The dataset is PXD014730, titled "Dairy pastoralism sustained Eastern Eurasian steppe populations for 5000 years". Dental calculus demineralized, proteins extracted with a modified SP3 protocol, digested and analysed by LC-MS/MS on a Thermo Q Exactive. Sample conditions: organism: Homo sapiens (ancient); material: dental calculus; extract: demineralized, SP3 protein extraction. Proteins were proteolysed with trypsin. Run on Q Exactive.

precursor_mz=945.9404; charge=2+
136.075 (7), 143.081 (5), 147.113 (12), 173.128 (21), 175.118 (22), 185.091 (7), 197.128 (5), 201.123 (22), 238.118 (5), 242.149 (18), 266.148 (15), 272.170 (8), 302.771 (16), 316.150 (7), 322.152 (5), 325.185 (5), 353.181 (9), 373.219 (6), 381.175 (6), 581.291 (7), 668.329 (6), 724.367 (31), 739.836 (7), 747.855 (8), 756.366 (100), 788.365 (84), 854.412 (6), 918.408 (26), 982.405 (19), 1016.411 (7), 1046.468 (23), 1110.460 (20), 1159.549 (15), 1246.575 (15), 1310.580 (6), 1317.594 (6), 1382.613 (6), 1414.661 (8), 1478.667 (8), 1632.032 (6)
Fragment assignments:
a2	173.128
y1	175.118
b2	201.123
int(PPA)	266.148
b3	316.150
y2	322.152
int(PPAS)	353.181
int(DPPA)	381.175
b6	581.291
b7	668.329
y13++	739.836
y14-CH4SO++	756.366
y14++	788.365
y8-CH4SO	918.408
y8	982.405
y9-CH4SO	1046.468
y9	1110.460
y10-CH4SO	1159.549
y11-CH4SO	1246.575
y11	1310.580
y13-CH4SO	1414.661
y13	1478.667
Putative peptide: SIDPPASIQGAM(+15.99)EQQM(+15.99)R (99%)
Modified residues: oxidation on M12 and oxidation on M16 | Molecular formula: C76H127N23O29S2 | Precursor error: +2.7 ppm | Bonds covered: 9 of 16 | Neutral mass: 1889.866 Da